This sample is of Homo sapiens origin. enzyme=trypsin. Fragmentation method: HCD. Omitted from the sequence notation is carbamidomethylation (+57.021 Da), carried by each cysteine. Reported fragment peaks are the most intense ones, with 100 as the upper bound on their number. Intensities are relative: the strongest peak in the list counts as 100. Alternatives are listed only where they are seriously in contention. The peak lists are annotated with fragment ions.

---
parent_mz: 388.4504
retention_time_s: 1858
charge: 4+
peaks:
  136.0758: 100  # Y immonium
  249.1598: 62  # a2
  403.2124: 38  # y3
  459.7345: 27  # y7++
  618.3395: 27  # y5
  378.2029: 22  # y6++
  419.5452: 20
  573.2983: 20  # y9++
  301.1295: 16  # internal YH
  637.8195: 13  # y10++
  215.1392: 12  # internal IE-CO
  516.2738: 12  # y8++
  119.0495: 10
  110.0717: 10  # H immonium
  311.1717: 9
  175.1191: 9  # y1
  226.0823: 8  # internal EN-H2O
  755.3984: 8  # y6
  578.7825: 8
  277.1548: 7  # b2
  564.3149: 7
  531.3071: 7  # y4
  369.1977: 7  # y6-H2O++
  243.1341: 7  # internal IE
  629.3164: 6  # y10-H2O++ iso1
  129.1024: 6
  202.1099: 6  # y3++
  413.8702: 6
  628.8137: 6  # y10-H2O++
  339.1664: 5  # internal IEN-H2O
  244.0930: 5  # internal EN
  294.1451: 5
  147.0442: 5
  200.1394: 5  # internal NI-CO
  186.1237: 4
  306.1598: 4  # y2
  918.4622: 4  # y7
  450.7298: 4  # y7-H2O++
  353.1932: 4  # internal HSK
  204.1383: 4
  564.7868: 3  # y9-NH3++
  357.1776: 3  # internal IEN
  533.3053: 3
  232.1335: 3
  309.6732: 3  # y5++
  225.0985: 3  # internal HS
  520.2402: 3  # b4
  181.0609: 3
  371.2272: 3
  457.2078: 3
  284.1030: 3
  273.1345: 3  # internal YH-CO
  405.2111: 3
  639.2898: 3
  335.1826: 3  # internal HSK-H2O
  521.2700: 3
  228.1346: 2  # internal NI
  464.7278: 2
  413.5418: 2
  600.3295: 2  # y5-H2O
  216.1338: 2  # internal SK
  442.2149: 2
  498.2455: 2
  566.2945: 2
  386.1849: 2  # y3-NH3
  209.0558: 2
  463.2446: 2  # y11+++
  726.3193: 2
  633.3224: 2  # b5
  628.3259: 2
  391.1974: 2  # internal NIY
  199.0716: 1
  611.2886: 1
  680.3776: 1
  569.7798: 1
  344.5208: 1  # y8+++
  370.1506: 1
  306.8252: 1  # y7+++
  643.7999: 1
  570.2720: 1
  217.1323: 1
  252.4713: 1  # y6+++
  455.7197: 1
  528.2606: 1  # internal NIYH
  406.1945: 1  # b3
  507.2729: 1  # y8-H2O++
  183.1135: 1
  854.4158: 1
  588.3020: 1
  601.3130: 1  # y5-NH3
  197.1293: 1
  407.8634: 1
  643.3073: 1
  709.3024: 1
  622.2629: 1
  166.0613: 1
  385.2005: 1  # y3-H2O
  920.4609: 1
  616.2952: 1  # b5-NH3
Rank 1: YIENIYHSKPMR - 99%
Modifications: none | Theoretical neutral mass: 1549.7711 Da | Bond coverage: 11 of 11 | Protein: Disintegrin and metalloproteinase domain-containing protein 2 (ADAM2, Q99965) | Location: 675-686 | Species: Homo sapiens | Neutral mass: 1549.772 Da